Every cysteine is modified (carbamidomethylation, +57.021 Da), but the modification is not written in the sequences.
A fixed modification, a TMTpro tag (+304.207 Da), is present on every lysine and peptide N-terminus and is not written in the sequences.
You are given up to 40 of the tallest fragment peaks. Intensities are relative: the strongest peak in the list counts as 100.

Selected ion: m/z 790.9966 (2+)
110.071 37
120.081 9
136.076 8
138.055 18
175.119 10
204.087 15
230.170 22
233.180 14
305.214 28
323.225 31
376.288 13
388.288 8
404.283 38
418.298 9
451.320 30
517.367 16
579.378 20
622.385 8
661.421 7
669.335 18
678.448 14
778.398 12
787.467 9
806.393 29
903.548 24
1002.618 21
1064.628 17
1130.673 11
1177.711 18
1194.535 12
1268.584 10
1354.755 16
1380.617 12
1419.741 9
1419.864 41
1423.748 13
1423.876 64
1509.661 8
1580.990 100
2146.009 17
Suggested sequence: VIGSELVQK
Reliability: 99%
PTMs: only the fixed ones | Monoisotopic mass: 1579.9794 Da | Precursor mass error: -0.5 ppm | Intensity explained: 44% | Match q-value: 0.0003 | Organism: Rattus norvegicus | Order not fixed by the main ion series: G3-S4, E5-L6
Assignments:
451.320	y1
579.378	y2
678.448	y3
1064.628	y7
1177.711	y8
404.283	b1
517.367	b2
661.421	b4
903.548	b6
1002.618	b7
1130.673	b8
376.288	a1
1580.990	p
305.214	cleaved tag

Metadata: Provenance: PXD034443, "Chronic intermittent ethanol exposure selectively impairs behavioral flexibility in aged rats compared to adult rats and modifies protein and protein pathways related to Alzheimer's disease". Sample organism: Rattus norvegicus. Recorded for this sample: material: hippocampus; time: aged (70 weeks old at start); tmt mix: ethanol gavage and water gavage rats; fraction: 11. Enzymatic digestion was performed using trypsin. Note that the instrument was Q Exactive HF.